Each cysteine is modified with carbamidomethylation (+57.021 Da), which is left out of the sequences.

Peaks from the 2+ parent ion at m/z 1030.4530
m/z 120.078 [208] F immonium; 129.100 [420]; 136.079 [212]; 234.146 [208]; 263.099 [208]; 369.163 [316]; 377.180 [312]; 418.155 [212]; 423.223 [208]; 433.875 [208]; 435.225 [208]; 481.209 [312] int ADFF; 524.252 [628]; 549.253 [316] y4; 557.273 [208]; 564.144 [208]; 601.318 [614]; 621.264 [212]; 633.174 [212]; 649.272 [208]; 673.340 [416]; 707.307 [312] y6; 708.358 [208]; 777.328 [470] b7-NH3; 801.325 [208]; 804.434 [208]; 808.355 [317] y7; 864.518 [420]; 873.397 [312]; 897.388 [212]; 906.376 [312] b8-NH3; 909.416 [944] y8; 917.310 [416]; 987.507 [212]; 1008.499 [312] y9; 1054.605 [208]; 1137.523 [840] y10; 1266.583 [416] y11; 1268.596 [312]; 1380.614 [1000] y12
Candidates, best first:
1. AADFFQNEEVTTSANQCK: fairly confident
PTMs: only the fixed ones
Molecular formula: C86H130N24O33S
Error: -1.9 ppm
Share of listed intensity explained: 42%
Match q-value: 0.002
From protein: Alpha-soluble NSF attachment protein 2 (E5676_scaffold409G001460, A0A5A7UE97)
Taxon: Cucumis melo
Observed mass: 2058.891 Da
Residues whose order the peaks leave open: A1-Q6, S13-A14, N15-K18

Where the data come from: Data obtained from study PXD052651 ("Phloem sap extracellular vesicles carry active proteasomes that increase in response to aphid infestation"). organism=Cucumis melo var. momordica. Sample conditions: material: phloem sap extracellular vesicles. Digest: trypsin. Source instrument: TripleTOF 5600.